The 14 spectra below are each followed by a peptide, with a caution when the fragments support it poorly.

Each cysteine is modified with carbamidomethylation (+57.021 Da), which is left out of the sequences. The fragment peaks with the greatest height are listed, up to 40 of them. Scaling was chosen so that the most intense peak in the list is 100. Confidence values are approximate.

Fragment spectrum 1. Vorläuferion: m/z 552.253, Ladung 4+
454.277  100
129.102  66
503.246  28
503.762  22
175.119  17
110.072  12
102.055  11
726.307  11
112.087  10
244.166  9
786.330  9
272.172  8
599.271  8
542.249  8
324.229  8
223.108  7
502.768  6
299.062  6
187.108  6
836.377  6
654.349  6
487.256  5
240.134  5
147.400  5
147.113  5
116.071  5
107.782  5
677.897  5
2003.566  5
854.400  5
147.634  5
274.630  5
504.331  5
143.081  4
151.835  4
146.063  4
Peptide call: not identified

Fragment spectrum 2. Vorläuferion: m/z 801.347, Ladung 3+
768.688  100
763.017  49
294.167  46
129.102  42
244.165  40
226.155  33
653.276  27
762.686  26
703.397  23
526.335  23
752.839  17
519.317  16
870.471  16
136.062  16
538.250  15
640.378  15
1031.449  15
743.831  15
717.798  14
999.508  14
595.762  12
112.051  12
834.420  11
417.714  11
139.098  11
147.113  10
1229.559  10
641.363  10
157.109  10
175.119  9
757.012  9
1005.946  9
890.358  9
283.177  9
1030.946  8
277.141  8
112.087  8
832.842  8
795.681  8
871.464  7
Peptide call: RHPKGEEGS(+79.97)DDDETENGPKPK
Estimated confidence: secure, 99%
Alternative assignments: nothing close
Fragment assignments:
768.688: parent-H3PO4+++
294.167: b2
129.102: y1-H2O
244.165: y2
226.155: y2-H2O
653.276: b12-H3PO4++
526.335: y5
519.317: b4
870.471: y8
538.250: b10-H3PO4++
640.378: y6
1031.449: b19-H3PO4++ 13C
717.798: b13-H3PO4++
999.508: y9
595.762: b11-H3PO4++
834.420: b7
417.714: b7++
147.113: y1
1229.559: y11
1005.946: y19-H3PO4++
283.177: int. PKG
1030.946: b19-H3PO4++
277.141: b2-NH3
112.087: Imm-R-NH3
832.842: b15-H3PO4++
871.464: y8 13C

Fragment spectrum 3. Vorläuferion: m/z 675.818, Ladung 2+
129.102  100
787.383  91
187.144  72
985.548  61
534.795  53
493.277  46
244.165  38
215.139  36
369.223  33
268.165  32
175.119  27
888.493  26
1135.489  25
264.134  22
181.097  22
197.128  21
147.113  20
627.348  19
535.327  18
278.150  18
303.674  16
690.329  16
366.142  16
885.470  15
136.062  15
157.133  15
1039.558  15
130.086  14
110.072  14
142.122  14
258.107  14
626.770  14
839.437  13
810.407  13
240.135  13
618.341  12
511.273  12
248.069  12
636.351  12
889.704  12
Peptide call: unassigned

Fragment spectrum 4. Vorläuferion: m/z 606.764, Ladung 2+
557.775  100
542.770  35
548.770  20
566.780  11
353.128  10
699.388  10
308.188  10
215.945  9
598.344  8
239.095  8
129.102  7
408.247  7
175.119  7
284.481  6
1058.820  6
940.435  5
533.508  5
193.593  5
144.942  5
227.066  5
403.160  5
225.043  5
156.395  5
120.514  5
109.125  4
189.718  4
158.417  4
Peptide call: no confident match

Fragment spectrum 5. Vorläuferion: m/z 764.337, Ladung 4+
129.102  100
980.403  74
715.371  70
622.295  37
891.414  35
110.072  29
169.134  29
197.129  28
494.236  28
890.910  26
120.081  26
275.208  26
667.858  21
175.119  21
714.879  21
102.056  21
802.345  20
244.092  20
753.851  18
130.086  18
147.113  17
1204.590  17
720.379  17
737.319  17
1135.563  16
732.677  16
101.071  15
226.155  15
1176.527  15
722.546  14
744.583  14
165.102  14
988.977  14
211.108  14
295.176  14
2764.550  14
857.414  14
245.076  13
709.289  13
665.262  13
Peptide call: no peptide assigned

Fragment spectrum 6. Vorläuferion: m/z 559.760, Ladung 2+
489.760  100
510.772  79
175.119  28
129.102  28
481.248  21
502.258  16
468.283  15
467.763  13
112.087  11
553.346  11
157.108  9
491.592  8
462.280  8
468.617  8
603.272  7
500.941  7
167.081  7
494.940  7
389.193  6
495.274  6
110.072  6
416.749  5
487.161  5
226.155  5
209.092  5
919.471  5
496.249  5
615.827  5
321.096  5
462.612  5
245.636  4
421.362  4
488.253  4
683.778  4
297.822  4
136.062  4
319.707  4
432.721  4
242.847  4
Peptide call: unknown

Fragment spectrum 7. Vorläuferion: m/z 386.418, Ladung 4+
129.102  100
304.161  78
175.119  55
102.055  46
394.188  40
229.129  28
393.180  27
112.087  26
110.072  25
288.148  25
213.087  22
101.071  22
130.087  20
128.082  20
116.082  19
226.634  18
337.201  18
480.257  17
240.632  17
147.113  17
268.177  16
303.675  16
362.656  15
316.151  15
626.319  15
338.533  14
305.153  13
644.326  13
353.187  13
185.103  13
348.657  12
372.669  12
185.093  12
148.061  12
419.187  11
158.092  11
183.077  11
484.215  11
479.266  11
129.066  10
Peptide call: unknown

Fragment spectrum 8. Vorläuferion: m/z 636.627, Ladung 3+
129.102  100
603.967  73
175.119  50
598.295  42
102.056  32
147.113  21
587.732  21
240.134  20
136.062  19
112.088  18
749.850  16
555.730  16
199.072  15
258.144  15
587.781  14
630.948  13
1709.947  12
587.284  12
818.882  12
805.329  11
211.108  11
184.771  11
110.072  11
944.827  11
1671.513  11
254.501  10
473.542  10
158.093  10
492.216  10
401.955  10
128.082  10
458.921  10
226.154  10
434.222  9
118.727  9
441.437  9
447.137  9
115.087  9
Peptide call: none found

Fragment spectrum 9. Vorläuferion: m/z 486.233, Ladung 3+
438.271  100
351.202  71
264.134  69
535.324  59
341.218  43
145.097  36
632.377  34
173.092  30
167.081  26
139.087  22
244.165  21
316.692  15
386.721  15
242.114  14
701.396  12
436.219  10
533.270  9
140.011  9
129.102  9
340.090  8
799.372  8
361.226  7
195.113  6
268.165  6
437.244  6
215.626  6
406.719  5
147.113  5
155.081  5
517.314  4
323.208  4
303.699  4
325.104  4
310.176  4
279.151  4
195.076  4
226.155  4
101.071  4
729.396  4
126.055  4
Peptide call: unassigned

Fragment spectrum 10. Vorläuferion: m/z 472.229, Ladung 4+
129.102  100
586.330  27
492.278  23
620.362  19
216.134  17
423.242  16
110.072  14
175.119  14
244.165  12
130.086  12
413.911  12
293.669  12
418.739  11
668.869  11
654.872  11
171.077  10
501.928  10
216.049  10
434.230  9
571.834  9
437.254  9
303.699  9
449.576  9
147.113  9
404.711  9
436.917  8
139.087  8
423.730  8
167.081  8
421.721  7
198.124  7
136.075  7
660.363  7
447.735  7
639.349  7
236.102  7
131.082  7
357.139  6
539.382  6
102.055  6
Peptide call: none found

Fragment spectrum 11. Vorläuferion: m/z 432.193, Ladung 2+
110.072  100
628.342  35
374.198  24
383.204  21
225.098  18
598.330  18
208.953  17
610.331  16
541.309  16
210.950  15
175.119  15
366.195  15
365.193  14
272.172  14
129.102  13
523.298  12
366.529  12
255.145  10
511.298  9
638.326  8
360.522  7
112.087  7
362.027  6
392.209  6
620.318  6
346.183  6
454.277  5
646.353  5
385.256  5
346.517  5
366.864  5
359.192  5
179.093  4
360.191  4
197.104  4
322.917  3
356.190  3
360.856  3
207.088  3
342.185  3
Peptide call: HSSS(+79.97)LPR
Estimated confidence: favoured, 80%
Alternative assignments: HSS(+79.97)SLPR (outside chance, 15%)
Fragment assignments, taking the likeliest candidate:
110.072: Imm-H
628.342: y6-H3PO4
383.204: parent-H3PO4++
225.098: b2
541.309: y5-H3PO4
175.119: y1
272.172: y2
255.145: y2-NH3
112.087: Imm-R-NH3
454.277: y4-H3PO4
385.256: y3
197.104: a2
207.088: b2-H2O

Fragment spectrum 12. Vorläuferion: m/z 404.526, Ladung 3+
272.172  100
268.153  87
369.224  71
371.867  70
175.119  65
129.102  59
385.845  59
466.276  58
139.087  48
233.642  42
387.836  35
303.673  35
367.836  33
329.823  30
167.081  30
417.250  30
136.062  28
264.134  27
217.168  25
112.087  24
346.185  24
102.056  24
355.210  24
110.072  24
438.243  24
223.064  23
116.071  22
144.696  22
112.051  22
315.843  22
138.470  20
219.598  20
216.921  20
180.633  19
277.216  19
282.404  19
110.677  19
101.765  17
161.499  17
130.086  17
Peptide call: none found

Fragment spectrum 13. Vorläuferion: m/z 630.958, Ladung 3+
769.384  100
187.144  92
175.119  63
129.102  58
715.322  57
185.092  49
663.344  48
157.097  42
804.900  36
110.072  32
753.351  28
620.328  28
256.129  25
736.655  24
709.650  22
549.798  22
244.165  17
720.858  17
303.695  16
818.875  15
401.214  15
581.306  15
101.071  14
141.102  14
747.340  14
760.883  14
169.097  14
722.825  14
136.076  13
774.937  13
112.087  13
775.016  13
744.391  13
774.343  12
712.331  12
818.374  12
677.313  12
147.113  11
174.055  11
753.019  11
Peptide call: SPAPDSAS(+79.97)PTRLTEPER
Estimated confidence: favoured, 75%
Alternative assignments: SPAPDS(+79.97)ASPTRLTEPER (outside chance, 20%)
Fragment assignments, taking the likeliest candidate:
769.384: y14-H3PO4++
175.119: y1
185.092: b2
663.344: y12-H3PO4++
157.097: a2
804.900: y15-H3PO4++
256.129: b3
549.798: y9++
720.858: y13-H3PO4++
818.875: y14++ 13C
401.214: y3
141.102: int. PA-CO
169.097: int. PA
112.087: Imm-R-NH3
744.391: y6
712.331: y12++
818.374: y14++

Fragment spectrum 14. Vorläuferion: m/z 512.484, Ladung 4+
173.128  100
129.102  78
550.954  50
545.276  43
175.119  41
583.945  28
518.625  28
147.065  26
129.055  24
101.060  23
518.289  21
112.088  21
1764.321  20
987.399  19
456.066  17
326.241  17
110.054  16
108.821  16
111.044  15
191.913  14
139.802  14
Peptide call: unassigned

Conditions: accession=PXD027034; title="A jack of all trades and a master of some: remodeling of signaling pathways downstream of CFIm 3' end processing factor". In terms of species, the sample is from Homo sapiens. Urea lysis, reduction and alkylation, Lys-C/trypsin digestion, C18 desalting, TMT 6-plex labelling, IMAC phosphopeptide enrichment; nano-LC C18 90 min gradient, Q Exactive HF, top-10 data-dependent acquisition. Instrument: Q Exactive HF.